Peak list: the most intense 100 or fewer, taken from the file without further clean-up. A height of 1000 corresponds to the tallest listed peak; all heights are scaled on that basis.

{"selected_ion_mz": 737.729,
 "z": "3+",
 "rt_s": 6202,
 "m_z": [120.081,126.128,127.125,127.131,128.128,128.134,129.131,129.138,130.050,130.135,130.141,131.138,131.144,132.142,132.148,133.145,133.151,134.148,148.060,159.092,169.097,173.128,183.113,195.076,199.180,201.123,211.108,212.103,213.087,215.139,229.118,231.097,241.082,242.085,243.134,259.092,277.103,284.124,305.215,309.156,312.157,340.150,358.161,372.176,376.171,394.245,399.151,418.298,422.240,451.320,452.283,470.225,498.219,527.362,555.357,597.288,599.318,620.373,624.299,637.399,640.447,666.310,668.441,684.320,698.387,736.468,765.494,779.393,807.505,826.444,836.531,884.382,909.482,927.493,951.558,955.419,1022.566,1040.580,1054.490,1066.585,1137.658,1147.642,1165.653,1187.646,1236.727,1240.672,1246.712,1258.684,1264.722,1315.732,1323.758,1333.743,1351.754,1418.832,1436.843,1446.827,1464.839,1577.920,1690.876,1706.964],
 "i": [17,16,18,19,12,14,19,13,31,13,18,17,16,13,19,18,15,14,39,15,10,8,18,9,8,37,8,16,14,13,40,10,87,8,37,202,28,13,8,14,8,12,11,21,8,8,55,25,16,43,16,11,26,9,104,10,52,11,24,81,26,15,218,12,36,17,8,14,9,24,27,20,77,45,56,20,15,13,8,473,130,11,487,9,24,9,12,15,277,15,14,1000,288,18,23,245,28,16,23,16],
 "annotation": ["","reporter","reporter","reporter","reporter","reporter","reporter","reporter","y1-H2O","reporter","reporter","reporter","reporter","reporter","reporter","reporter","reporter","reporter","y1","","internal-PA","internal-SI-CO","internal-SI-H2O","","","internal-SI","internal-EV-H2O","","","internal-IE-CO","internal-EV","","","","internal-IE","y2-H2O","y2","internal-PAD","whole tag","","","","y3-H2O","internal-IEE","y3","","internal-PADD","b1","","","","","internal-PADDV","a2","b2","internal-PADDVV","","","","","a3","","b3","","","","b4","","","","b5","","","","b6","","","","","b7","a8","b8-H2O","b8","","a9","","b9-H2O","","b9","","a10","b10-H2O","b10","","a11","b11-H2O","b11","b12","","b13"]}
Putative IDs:
#1 [+304.2071]-LHLPADDVVSIIEEVEE (very high)
PTMs: a TMTpro tag on the N-terminus | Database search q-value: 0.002 | Measured neutral mass: 2210.165 Da | Stretches of unproven order: none

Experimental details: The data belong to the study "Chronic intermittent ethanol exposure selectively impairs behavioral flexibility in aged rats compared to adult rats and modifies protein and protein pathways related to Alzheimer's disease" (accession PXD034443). organism=Rattus norvegicus. The enzyme used for digestion was trypsin. The mass spectrometer used for acquisition was Q Exactive HF.